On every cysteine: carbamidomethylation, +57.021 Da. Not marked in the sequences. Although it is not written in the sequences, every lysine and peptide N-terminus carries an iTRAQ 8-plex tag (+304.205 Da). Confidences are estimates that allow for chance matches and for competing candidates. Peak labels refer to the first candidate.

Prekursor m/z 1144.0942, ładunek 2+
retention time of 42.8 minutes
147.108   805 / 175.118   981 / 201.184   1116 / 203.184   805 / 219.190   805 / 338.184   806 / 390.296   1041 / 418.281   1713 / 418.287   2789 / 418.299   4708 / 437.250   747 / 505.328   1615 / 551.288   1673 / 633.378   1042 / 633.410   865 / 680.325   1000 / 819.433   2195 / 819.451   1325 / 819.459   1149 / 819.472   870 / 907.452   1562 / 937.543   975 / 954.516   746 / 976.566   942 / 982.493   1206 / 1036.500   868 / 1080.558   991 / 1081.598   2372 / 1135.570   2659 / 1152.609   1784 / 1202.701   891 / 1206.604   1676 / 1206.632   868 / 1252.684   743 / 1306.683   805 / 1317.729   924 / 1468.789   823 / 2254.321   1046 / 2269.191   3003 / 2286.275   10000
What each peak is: b1 at 418.299, y9 at 1135.570, b7 at 1081.598, b8 at 1152.609, y10 at 1206.604, y4 at 551.288, b2 at 505.328, y7 at 907.452, b5 at 819.451, b6 at 982.493, b3 at 633.378, a1 at 390.296, y5 at 680.325, y1 at 175.118, y8 at 1036.500, y2 at 338.184, y3 at 437.250, a6 at 954.516
Match: LSQGEYVAVENLENVYR
Estimated probability: 99%
Modifications: only the fixed ones; Chemical formula: C94[13C]7H159N26[15N]O33; Calculated monoisotopic mass: 2286.1799 Da; Error: -2.6 ppm; Backbone bonds with an ion: 14 of 16; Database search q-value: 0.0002; Measured neutral mass: 2286.174 Da

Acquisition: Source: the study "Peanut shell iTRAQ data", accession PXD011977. Source species: Arachis hypogaea. The sample: run type: fraction series; material: shell; extract: high-pH reversed-phase peptide fraction; itraq channels: mixed treatment conditions. Digestion of the proteins employed trypsin. Recorded on TripleTOF 5600.